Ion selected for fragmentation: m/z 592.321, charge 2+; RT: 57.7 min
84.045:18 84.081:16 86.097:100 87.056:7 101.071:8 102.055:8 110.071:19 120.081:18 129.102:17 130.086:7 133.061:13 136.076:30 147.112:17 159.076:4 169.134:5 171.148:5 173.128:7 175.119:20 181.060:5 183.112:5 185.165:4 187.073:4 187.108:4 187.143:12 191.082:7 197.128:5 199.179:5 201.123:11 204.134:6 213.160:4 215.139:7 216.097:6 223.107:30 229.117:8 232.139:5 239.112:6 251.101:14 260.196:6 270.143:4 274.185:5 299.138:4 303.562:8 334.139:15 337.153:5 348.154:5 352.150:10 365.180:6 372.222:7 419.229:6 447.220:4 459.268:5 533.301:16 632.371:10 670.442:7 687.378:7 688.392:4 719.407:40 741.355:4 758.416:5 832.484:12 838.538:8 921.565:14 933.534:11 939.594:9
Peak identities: 86.097 imm L/I | 719.407 y7 | 136.076 imm Y | 223.107 a2 | 175.119 y1 | 533.301 y5 | 334.139 b3-H2O | 251.101 b2 | 832.484 y8 | 187.143 int. TI-CO | 933.534 y9 | 201.123 int. IS | 352.150 b3 | 632.371 y6 | 215.139 int. TI | 173.128 int. IS-CO | 183.112 int. IS-H2O | 197.128 int. TI-H2O | 232.139 y2 | 447.220 b4-H2O | 187.108 int. SV
Best hit: SYTISVTSLGR
Confidence: high
Calculated mass: 1182.6245 Da; Cleavages seen: 7 of 10; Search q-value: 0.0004; Measured neutral mass: 1182.627 Da; Order not fixed by the main ion series: S1-Y2, T7-L9

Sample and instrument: Organism(s): Bos taurus. Proteins were proteolysed with trypsin. The spectra were recorded on Q Exactive HF.